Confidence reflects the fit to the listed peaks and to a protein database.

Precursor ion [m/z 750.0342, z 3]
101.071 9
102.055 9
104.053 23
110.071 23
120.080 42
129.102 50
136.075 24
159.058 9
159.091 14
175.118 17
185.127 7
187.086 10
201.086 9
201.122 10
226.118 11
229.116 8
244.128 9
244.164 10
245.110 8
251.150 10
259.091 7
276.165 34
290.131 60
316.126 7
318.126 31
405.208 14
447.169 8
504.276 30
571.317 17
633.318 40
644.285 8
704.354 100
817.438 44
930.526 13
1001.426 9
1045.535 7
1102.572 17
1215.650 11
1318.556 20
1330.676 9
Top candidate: MWEEVDKDLGDLLAEVETR
Probability: 99%
Not ruled out: none
Modified residues: none; Molecular formula: C97H154N24O35S; Theoretical neutral mass: 2247.0729 Da; Share of listed intensity explained: 69%; Backbone bonds with an ion: 13 of 18; Source protein: Ciz1 zinc finger protein, isoform A (Ciz1, Q9VT61); Precursor neutral mass: 2247.081 Da; Residues whose order the peaks leave open: M1-W2, E4-K7, G10-D11
Labelled peaks:
175.118  y1
276.165  y2
405.208  y3
504.276  y4
633.318  y5
704.354  y6
817.438  y7
930.526  y8
1102.572  y10
1215.650  y11
1330.676  y12
318.126  b2
447.169  b3
1318.556  b11
244.128  y4-17(2+)
290.131  a2
185.127  internal LA
201.086  internal AE
201.122  internal EV-28
229.116  internal EV
259.091  internal EE
316.126  internal WE
102.055  E immonium
104.053  M immonium
159.091  W immonium

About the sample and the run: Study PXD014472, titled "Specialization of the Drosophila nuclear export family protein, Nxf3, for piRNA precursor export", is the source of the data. Organism(s): Drosophila melanogaster. Recorded for this sample: strain: w1118; material: ovary; genotype: wild type (control); time: 3-5 days old; treatment: Nxf3 immunoprecipitation; extract: anti-Nxf3 immunoprecipitate, on-bead trypsin digest. Cleaved with trypsin. Spectra were acquired by HCD fragmentation; the instrument was Q Exactive HF.